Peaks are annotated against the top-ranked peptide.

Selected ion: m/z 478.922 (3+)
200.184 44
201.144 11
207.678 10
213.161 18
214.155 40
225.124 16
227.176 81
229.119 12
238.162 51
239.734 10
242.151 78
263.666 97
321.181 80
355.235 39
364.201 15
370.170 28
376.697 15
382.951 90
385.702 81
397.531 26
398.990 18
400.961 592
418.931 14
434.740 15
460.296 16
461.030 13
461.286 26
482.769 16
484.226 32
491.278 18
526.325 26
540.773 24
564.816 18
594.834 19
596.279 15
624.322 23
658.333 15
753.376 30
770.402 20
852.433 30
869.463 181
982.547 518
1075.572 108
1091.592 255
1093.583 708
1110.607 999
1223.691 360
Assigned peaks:
238.162  y2 +GR[Label:13C(6)]
370.170  y6^2
484.226  y8^2 +VE
540.773  y9^2 +L
227.176  b2 +LL
355.235  b3 +Q
364.201  y4-98
526.325  y5-98
263.666  y5-98^2
321.181  y6-98^2
770.402  y7-98
385.702  y7-98^2
869.463  y8-98
982.547  y9-98
1110.607  y10-98
596.279  y10-17^2
1223.691  y11-98
213.161  int. LV
214.155  int. LQ-28
229.119  int. VE
242.151  int. LQ
Top candidate: LLQLVEDR[Label:13C(6)]GS[Phospho]GR[Label:13C(6)] (confidence 99%)
Modifications: a heavy SILAC label on R8, phosphorylation on S10 and a heavy SILAC label on R12 | Molecular formula: C44[13C]12H100N19O22P | Share of listed intensity explained: 56% | Protein match: Probable ATP-dependent RNA helicase DDX5 (DDX5, P17844) | Organism: Homo sapiens | Residues the ladder does not order: V5-E6, D7-S10, G11-R12

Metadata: organism=Homo sapiens. Digested with trypsin. Measured on Q Exactive HF-X. Note that fragments of known charge are reported as if singly charged.